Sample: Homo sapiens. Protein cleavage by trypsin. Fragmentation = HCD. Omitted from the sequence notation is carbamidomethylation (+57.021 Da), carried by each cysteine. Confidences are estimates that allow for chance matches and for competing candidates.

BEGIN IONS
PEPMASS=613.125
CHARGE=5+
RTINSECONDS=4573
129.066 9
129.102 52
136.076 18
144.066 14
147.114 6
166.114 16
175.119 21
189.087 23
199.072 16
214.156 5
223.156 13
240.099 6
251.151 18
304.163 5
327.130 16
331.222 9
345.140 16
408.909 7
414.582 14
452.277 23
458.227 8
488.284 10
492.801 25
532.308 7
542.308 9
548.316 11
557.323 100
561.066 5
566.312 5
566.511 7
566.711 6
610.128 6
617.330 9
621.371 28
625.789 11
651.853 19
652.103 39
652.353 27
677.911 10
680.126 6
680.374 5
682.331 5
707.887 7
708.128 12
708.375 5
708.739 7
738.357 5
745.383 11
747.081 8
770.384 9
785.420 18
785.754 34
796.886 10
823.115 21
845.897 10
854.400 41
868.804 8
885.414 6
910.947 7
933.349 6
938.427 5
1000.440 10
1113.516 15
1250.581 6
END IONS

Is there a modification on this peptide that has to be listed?
No, nothing to report.

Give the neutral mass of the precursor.
3060.589 Da, the result of (m/z minus 1.00728) times 5.

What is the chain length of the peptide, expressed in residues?
The peptide is 26 residues long.

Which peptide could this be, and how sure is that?
DTQLHLDDALRGQEDLKEQLAIVERR 0.99

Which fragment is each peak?
166.11 [y2++], 175.12 [y1], 189.09 [a2], 199.07 [b2-H2O], 223.16 [internal-LH-CO], 251.15 [internal-LH], 327.13 [b3-H2O], 331.22 [y2], 345.14 [b3], 414.58 [y10+++], 452.28 [y11+++], 458.23 [b4], 492.80 [y8++], 542.31 [y4-NH3], 548.32 [y9-H2O++], 557.32 [y9++], 621.37 [y10++], 677.91 [y11++], 680.37 [a6], 708.38 [b6], 708.74 [y18+++], 747.08 [y19+++], 785.42 [y20+++], 785.75 [y20+++ iso1], 796.89 [b14++], 823.12 [y21+++], 845.90 [b15-NH3++], 854.40 [b15++], 868.80 [y22+++], 910.95 [b16++], 938.43 [b8]

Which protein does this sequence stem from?
Myosin-3 (MYH3, P11055), residues 1653 to 1678.

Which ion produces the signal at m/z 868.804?
The ion y22+++ gives the peak at m/z 868.804; it corresponds to the last 22 residues (HLDDALRGQEDLKEQLAIVERR), charge 3+.

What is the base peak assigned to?
The peak at m/z 557.323 belongs to y9++, i.e. the last 9 residues (EQLAIVERR), charge 2+.

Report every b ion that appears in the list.
b3, b4, b6, b8, b14, b15 and b16.